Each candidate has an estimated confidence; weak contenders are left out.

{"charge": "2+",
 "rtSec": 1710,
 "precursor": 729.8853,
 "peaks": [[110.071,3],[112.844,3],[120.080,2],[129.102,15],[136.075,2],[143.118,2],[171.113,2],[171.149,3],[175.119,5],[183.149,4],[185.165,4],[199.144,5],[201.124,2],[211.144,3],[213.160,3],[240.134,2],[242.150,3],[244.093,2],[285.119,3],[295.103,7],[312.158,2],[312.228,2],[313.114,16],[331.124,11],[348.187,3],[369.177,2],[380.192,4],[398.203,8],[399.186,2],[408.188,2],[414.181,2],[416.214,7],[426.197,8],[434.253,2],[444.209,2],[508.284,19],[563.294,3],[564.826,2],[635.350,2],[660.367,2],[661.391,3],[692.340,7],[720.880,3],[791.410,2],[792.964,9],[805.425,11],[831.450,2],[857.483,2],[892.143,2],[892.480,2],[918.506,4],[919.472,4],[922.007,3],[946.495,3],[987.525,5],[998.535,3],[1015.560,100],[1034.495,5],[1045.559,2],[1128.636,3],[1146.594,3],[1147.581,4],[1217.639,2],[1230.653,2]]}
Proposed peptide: EGGSIPIIEEMKR
Chance of being right: 0.99
Modified residues: none
Elemental formula: C62H107N17O21S
Theoretical neutral mass: 1457.7548 Da
Precursor mass error: +0.8 ppm
Explained intensity: 60%
Backbone bonds with an ion: 9 of 12
Precursor neutral mass: 1457.756 Da
Ions assigned: y1 (175.119); internal-IP-CO (183.149); internal-SI (201.124); internal-IP (211.144); b3 (244.093); b4-H2O (313.114); b4 (331.124); a5 (416.214); b5-H2O (426.197); y3 (434.253); b5 (444.209); y8^2 (508.284); y4 (563.294); y9^2 (564.826); y5 (692.340); precursor-H2O^2 (720.880); y6 (805.425); y7 (918.506); y8-NH3 (998.535); y8 (1015.560); y9 (1128.636)
Looks chimeric with: GLAAEENLSLISNK, charge 2, m/z 729.89; its peaks: b2 (171.113); b3 (242.150); y3 (348.187); y6 (661.391); y10 (1146.594); y11 (1217.639)

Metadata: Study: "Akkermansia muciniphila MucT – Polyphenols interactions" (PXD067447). Sample organism: Akkermansia muciniphila ATCC BAA-835. Sample details: strain: MucT (ATCC BAA-835); material: cells; medium: basal medium; treatment: vehicle control; time: 21 h. Protease used: trypsin. MS2 spectra: HCD, acquired on Orbitrap Exploris 480.